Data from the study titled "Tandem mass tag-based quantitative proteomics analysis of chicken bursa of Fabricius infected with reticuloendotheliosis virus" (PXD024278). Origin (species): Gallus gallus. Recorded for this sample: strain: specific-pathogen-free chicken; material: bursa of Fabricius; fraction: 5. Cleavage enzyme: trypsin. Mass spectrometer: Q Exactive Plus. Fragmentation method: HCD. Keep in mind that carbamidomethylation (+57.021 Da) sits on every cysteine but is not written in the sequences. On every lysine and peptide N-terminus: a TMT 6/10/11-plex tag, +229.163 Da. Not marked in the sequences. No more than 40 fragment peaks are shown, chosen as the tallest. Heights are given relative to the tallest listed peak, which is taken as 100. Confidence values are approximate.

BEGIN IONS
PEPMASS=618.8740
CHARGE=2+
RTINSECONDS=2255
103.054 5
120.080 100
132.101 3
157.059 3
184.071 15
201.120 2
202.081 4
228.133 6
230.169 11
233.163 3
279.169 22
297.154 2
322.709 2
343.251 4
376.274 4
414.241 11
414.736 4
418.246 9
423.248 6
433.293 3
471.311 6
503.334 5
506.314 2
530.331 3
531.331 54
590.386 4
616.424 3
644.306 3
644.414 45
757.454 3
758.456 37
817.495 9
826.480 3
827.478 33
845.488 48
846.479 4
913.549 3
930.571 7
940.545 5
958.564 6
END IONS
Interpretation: STLINSLFL, secure, 99%
Mods: only the fixed ones | Formula: C55[13C]4H98N11[15N]O16 | Calculated mass: 1235.7328 Da | Precursor mass error: +0.5 ppm
Assignments:
132.101: y1
279.169: y2
418.246: b2
531.331: b3
644.414: b4
758.456: b5
845.488: b6
958.564: b7
827.478: b6-H2O
503.334: a3
817.495: a6
930.571: a7
184.071: internal NS-H2O
201.120: internal SL
202.081: internal NS
228.133: internal IN
120.080: imm. F
230.169: intact tag